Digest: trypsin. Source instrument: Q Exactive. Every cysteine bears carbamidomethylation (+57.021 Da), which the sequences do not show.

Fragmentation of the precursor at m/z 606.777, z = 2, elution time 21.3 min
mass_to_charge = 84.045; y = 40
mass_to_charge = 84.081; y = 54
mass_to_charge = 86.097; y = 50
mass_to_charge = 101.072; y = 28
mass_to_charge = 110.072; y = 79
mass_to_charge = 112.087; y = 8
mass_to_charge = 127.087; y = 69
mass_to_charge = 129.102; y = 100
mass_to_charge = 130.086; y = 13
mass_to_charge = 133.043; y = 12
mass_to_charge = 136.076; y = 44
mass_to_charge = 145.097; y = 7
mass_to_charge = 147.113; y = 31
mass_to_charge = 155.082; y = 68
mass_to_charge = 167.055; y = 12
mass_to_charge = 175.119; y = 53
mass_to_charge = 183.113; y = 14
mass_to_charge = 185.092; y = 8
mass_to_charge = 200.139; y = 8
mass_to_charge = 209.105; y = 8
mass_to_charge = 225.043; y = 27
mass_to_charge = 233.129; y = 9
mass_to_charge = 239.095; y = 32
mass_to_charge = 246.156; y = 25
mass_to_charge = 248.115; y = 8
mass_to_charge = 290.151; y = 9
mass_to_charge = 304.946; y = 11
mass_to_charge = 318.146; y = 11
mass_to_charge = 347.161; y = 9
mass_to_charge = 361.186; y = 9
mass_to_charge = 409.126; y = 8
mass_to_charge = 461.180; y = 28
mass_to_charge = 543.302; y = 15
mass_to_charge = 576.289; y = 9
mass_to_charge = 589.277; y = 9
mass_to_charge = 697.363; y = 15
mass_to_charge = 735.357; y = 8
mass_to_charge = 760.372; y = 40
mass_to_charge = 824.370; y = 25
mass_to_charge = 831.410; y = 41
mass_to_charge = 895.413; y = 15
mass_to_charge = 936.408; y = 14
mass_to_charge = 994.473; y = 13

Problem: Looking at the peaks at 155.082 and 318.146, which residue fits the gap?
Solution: The gap is 163.064, which matches tyrosine (Y), residue mass 163.063.

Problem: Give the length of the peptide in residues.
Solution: 10 residues.

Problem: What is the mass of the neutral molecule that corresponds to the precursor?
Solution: With 1.00728 as the proton mass, (m/z − 1.00728) × 2 = 1211.539 Da.

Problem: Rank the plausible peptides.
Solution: {"GPYATM[Oxidation]YTHR": "confident"}

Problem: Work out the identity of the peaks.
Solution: y1 175.12, y4 576.29, y6 824.37, y7 895.41, b2 155.08, b3 318.15, y6-CH4SO 760.37, y7-CH4SO 831.41, y8-CH4SO 994.47, a2 127.09, a3 290.15, imm(H) 110.07, imm(R-NH3) 112.09, imm(Y) 136.08

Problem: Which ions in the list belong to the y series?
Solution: y1, y4, y6 and y7.